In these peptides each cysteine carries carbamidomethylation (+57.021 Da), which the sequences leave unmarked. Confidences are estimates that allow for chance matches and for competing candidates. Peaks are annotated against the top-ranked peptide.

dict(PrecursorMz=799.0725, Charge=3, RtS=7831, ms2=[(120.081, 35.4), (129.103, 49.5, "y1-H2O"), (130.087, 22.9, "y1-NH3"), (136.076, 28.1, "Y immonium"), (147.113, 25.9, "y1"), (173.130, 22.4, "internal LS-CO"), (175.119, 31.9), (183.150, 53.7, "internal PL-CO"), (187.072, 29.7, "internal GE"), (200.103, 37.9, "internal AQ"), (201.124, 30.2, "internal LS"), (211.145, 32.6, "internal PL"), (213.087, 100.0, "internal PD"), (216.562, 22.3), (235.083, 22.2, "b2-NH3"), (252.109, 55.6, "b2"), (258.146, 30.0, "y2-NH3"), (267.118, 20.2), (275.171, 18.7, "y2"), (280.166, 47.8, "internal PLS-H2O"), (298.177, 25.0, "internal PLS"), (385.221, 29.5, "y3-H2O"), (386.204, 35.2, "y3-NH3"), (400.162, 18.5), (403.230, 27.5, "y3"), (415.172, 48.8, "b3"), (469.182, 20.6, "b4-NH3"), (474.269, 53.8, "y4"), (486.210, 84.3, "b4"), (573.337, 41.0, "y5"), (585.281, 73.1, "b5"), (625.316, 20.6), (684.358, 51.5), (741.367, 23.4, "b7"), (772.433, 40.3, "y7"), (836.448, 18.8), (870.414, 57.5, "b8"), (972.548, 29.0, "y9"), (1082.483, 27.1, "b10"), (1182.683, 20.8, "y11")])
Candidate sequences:
1. NHYAVVGEPDMPLSIAQVAQQK [firm, 99%]
Modified residues: none
Molecular formula: C105H167N29O33S
Theoretical neutral mass: 2394.2002 Da
Precursor error: -1.9 ppm
Explained intensity: 85%
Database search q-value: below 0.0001
Protein's organism: Proteus mirabilis

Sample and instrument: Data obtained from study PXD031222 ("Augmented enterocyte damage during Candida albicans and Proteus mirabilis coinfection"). Species listed for the study: Candida albicans and Proteus mirabilis HI4320. Sample details: strain: HI4320; medium: KBM cell culture medium; treatment: none (unconditioned medium); time: 5 h. Digested with trypsin. Data acquired on Q Exactive HF.